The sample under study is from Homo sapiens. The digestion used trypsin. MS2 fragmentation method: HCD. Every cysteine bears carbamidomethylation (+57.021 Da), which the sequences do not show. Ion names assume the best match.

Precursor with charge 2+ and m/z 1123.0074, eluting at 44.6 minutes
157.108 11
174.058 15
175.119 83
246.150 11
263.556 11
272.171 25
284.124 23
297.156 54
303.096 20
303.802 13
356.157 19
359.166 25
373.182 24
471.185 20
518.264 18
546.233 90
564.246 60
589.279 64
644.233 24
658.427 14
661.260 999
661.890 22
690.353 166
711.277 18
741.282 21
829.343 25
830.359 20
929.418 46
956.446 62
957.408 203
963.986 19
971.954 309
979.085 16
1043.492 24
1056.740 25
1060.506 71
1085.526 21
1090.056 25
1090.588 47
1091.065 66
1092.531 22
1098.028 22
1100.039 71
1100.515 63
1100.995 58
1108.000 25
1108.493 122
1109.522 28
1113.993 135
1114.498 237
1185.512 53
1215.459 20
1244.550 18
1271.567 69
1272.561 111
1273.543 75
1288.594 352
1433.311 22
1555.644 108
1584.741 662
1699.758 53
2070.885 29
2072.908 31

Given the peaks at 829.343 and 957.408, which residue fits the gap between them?
A residue mass of 128.059, that of glutamine (Q), matches the observed gap of 128.065.

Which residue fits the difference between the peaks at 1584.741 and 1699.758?
Gap of 115.017 observed, consistent with residue mass 115.027 for aspartate (D).

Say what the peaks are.
y(1) (175.119); y(5) (518.264); y(7) (690.353); y(11) (1060.506); y(13) (1288.594); y(16) (1584.741); y(17) (1699.758); y(19)(2+) (971.954); b(1) (174.058); b(2) (303.096); b(4) (546.233); b(5) (661.260); b(7) (829.343); b(8) (957.408); b(10) (1185.512); b(14) (1555.644); b(20) (2070.885); y(1)-H2O (157.108); y(4)-NH3 (373.182); y(10)-NH3 (956.446); y(13)-NH3 (1271.567); b(5)-NH3 (644.233); b(6)-NH3 (741.282); a(8) (929.418); p-H2O(2+) (1113.993); p-NH3(2+) (1114.498); DPA internal (284.124); PAQ internal (297.156); SRD internal (359.166)

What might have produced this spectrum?
- (+42.01)-MESRDPAQPMSPGEATQSGAR (prob. 99%)

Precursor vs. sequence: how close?
By calculation the m/z is 1123.0022, which means an error of +4.6 ppm.